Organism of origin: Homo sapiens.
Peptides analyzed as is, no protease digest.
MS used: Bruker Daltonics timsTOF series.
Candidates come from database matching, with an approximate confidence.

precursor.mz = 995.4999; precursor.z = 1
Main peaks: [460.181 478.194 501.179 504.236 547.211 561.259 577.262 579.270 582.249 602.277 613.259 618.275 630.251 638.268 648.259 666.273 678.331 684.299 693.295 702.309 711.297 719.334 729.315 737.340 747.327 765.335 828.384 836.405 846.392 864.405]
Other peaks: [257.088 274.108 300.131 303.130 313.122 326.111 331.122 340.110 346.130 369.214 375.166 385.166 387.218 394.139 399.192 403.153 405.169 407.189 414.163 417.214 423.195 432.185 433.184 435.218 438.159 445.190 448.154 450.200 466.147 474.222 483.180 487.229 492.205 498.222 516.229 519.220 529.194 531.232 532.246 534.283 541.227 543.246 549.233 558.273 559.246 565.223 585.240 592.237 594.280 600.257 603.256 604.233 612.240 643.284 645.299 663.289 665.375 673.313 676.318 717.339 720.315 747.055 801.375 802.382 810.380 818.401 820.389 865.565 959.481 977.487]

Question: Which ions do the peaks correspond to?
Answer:
| m/z | ion |
|---|---|
| 665.38 | y6 |
| 331.12 | b4 |
| 478.19 | b5 +F |
| 565.22 | b6 +S |
| 666.27 | b7 +T |
| 765.34 | b8 +V |
| 864.41 | b9 +V |
| 460.18 | b5-18 |
| 547.21 | b6-18 |
| 648.26 | b7-18 |
| 747.33 | b8-18 |
| 846.39 | b9-18 |
| 303.13 | a4 |
| 450.20 | a5 |
| 638.27 | a7 |
| 737.34 | a8 |
| 836.41 | a9 |
| 977.49 | parent-18 |
| 387.22 | int STVV |
| 435.22 | int FSTV |

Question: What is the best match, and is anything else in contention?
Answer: GEGSFSTVVL
Confidence: 99%
Close rivals: -

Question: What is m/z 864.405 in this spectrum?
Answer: Ion: b9. m/z: 864.405. Corresponds to the first 9 residues (GEGSFSTVV), charge 1+.

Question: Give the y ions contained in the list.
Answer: y6.